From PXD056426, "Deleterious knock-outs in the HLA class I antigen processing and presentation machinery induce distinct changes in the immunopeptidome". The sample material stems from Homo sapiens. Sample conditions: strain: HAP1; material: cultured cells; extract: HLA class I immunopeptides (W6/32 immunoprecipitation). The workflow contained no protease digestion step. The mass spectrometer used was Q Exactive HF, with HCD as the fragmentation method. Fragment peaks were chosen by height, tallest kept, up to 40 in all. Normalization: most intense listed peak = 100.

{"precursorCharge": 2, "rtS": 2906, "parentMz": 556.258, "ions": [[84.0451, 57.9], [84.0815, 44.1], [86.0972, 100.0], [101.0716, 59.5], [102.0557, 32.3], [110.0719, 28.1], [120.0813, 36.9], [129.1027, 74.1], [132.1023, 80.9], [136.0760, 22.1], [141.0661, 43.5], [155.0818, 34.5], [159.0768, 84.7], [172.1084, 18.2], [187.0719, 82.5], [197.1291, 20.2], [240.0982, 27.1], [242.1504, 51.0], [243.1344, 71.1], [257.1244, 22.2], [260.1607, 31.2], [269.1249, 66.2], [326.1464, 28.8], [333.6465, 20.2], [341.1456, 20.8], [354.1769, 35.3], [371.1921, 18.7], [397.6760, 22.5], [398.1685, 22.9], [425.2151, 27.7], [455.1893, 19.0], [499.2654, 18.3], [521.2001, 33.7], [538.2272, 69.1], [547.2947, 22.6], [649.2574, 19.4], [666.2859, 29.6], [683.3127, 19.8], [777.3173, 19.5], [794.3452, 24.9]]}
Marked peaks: y1 = 132.1023 | y2 = 260.1607 | b2 = 187.0719 | b4 = 341.1456 | b5 = 455.1893 | y2-H2O = 242.1504 | y2-NH3 = 243.1344 | y3-NH3 = 371.1921 | a2 = 159.0768 | int(PGN) = 269.1249 | int(PGNG) = 326.1464 | int(EPGN) = 398.1685 | int(PGNGPD) = 538.2272 | imm. E-H2O = 84.0451 | imm. L/I = 86.0972 | imm. Q = 101.0716 | imm. E = 102.0557
Candidate: GEPGNGPDQQL 0.99
Modifications: none
Formula: C45H70N14O19
Monoisotopic mass: 1110.4942 Da
Matched intensity: 57%
Bond coverage: 5 of 10
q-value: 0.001
Protein: Ataxin-7-like protein 3B (ATXN7L3B, Q96GX2)
Position in protein: 79-89
Observed mass: 1110.501 Da
Order taken from the database: G1-E2, P3-G4, G6-Q9